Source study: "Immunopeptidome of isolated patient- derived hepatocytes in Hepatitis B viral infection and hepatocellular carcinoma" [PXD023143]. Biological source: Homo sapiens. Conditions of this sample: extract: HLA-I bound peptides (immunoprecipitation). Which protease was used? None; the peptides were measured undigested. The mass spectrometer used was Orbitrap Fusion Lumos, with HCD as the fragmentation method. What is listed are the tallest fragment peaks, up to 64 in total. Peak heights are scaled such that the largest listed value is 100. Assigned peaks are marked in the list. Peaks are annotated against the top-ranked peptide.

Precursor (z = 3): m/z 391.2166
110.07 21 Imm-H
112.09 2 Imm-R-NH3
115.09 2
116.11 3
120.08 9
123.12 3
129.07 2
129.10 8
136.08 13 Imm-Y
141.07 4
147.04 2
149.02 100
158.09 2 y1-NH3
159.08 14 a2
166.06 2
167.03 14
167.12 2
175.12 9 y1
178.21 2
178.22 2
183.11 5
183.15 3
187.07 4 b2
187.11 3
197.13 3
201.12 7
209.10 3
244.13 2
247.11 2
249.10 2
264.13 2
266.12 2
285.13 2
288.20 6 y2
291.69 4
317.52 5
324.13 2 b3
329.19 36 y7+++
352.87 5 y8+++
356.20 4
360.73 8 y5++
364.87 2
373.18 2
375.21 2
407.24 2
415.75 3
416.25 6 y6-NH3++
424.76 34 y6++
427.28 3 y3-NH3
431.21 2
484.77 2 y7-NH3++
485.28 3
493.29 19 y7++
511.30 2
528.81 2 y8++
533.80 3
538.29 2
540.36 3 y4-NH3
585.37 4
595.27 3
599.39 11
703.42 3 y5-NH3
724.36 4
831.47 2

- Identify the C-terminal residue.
  Arginine (R)

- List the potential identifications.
  1. DAHQYLRLR | 99%